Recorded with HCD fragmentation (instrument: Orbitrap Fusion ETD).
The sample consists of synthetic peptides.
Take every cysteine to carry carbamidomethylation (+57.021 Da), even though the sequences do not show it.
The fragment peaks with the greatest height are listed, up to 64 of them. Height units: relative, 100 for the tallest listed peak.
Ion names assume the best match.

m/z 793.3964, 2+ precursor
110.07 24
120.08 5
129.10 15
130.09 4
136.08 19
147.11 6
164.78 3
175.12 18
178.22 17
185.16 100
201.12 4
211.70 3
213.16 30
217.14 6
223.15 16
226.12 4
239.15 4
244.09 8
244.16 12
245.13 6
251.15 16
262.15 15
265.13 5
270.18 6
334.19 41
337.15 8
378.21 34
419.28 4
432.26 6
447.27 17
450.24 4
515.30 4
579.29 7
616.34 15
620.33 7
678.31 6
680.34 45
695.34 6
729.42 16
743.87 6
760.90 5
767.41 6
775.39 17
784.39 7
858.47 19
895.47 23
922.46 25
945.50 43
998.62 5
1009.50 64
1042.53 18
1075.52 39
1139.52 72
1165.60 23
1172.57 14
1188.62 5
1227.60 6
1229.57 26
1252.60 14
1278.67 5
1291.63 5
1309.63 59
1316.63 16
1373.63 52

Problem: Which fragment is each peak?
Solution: Imm-Y 136.08 | y(1) 175.12 | a(2) 185.16 | b(2) 213.16 | y(2)-NH3 245.13 | y(2) 262.15 | b(3) 270.18 | y(4) 432.26 | y(5)-CH4SO 515.30 | y(5) 579.29 | y(6)-CH4SO 616.34 | y(13)-H2O(2+) 678.31 | y(6) 680.34 | y(7)-CH4SO 729.42 | y(14)(2+) 743.87 | prec-H2O(2+) 784.39 | y(8)-CH4SO 858.47 | y(8) 922.46 | y(9)-CH4SO 945.50 | y(9) 1009.50 | y(11)-CH4SO 1165.60 | y(10) 1172.57 | y(11) 1229.57 | y(12)-CH4SO 1252.60 | y(13)-CH4SO 1309.63 | y(12) 1316.63 | y(13) 1373.63

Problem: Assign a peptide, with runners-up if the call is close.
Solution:
#1 VIGSGYSEITM[Oxidation]AVSR | 0.99

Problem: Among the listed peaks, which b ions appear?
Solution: b2 and b3.

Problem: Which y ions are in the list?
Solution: y1, y2, y4, y5, y6, y8, y9, y10, y11, y12, y13 and y14.